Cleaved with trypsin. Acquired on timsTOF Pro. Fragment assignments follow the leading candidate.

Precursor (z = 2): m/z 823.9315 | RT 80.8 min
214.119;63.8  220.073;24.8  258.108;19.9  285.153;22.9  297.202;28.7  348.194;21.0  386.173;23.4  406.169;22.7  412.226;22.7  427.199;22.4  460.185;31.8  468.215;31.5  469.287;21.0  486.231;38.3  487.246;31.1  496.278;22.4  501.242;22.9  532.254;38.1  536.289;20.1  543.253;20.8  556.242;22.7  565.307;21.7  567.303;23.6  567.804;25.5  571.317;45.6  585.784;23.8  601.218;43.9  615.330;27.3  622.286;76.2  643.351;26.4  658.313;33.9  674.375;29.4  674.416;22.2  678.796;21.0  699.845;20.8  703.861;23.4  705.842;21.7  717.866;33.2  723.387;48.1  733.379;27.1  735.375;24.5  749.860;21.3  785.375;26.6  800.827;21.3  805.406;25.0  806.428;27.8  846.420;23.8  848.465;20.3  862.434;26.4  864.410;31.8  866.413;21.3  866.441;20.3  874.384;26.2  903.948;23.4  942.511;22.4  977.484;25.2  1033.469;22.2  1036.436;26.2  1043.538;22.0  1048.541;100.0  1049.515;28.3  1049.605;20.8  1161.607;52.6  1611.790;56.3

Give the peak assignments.
1048.54 (y9), 622.29 (y5), 214.12 (b2), 1161.61 (y10), 486.23 (b5), 864.41 (y7), 468.22 (b5-H2O), 977.48 (y8), 735.38 (y6), 285.15 (b3)

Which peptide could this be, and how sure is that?
NVANSIALELC(cam)ESVK
Match probability: 0.99

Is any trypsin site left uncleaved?
There are none.